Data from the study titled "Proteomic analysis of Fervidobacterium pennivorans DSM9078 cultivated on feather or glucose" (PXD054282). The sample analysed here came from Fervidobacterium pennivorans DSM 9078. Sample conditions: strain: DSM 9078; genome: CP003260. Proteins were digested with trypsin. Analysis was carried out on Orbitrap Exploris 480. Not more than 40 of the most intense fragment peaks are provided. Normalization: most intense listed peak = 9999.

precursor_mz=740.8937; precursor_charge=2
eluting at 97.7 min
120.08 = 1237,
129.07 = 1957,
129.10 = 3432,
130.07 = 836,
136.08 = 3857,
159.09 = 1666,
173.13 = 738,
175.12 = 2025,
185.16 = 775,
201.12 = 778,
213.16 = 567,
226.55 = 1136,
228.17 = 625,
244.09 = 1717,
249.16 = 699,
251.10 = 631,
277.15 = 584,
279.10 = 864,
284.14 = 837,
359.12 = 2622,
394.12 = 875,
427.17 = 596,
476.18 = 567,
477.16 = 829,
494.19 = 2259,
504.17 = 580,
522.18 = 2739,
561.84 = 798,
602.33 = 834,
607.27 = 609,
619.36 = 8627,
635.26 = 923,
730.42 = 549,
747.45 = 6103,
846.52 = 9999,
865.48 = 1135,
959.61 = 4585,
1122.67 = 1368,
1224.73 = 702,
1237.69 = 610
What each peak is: y1 +R at 175.12, y5 at 619.36, y6 +K at 747.45, y7 +V at 846.52, y8 +I at 959.61, y9 +Y at 1122.67, y9(2+) at 561.84, y10 +D at 1237.69, b2 +GA at 129.07, b3 +D at 244.09, b4 +D at 359.12, b5 +Y at 522.18, b6 +I at 635.26, y5-17 at 602.33, y6-17 at 730.42, b5-18 at 504.17, a5 at 494.19, a6 at 607.27, internal-SI-28 at 173.13, internal-IV-28 at 185.16, internal-SI at 201.12, internal-IV at 213.16, internal-VK at 228.17, internal-YI-28 at 249.16, internal-DY-28 at 251.10, internal-YI at 277.15, internal-DY at 279.10, internal-DDY at 394.12, imm(F) at 120.08, imm(Y) at 136.08
Putative peptide: GADDYIVKPFSIR
Certainty: confident, 99%
Runners-up: none close
Chemical formula: C68H105N17O20; Explained intensity: 84%; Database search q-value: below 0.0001; Source protein: Response regulator with CheY-like receiver domain and winged-helix DNA-binding domain (Ferpe_0080, H9U9P9); Peptide ends: one end was not made by the enzyme; Residues whose order the peaks leave open: G1-A2, P9-I12